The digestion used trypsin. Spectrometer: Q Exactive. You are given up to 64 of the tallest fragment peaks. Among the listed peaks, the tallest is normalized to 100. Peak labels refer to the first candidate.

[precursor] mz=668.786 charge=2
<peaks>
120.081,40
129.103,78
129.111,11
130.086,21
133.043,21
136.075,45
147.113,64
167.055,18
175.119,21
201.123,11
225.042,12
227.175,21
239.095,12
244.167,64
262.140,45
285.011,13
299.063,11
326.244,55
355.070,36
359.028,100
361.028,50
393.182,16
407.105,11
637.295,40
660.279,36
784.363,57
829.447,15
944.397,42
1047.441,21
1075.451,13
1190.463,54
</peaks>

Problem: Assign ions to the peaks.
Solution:
147.113 → y1 +K
262.140 → y2 +D
393.182 → y3 +M
637.295 → b5
784.363 → b6 +F
944.397 → b7 +C[+57.0215]
1190.463 → b9 +MD
129.103 → y1-H2O
130.086 → y1-NH3
129.111 → a1
660.279 → parent-NH3++
407.105 → internal C[+57.0215]MD
120.081 → imm. F
133.043 → imm. C(cam)
136.075 → imm. Y

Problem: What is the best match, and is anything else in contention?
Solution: RSETYFC[+57.0215]MDK
Confidence in the match: 99%

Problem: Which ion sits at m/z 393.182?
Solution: The identity of the m/z 393.182 peak is y3: the last 3 residues (MDK), charge 1+.

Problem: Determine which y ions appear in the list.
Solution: y1, y2 and y3.